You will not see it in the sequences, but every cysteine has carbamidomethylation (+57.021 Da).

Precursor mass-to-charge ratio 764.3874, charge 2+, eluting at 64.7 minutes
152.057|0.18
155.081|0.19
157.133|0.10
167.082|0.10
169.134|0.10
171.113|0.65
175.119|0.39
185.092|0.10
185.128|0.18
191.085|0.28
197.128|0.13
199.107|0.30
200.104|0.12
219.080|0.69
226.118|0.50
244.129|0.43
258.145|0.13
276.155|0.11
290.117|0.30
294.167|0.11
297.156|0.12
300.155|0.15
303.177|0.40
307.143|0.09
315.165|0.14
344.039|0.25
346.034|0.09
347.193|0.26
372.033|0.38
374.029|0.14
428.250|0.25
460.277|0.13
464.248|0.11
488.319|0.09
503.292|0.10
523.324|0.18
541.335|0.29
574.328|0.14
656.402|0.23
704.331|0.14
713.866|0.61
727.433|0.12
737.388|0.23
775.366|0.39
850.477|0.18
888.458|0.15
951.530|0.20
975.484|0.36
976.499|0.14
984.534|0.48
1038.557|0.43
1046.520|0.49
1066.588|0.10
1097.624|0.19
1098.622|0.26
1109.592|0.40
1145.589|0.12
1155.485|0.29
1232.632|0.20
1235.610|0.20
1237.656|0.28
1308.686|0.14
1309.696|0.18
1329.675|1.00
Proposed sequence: TPPSVASIATQGDGAR 0.90
Modified residues: none; Precursor mass error: -5.6 ppm; Explained intensity: 34%; From protein: Methyltransferase (SPO0641, Q5LVQ9); Protein positions: 4-19; Protein's organism: Ruegeria pomeroyi; Neutral mass: 1526.760 Da; Stretches of unproven order: T10-D13, G14-A15
Labelled peaks: 1329.675 -> y14 | 171.113 -> a2 | 713.866 -> y15^2 | 1046.520 -> y11 | 303.177 -> y3 | 775.366 -> y8 | 175.119 -> y1 | 975.484 -> y10 | 199.107 -> b2 | 1232.632 -> y13 | 888.458 -> y9 | 704.331 -> y7 | 258.145 -> int(SVA) | 1145.589 -> y12 | 464.248 -> b5-18
Probable second peptide in the scan: IADKLGAEAPVIAEK [z=2] - 185.128 -> b2 | 276.155 -> y2 | 300.155 -> b3 | 347.193 -> y3 | 428.250 -> b4 | 460.277 -> y4 | 541.335 -> b5 | 727.433 -> y7 | 984.534 -> y10 | 1097.624 -> y11

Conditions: Species listed for the study: Alteromonas macleodii and Ruegeria pomeroyi DSS-3. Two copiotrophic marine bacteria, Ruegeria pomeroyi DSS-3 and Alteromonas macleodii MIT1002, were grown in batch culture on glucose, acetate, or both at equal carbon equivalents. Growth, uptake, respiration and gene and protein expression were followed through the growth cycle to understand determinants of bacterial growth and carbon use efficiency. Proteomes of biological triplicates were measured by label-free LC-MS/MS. The sample: strain: DSS-3; material: cells; medium: glucose + acetate. Proteolytic enzyme: trypsin. Instrument of acquisition: Orbitrap Fusion.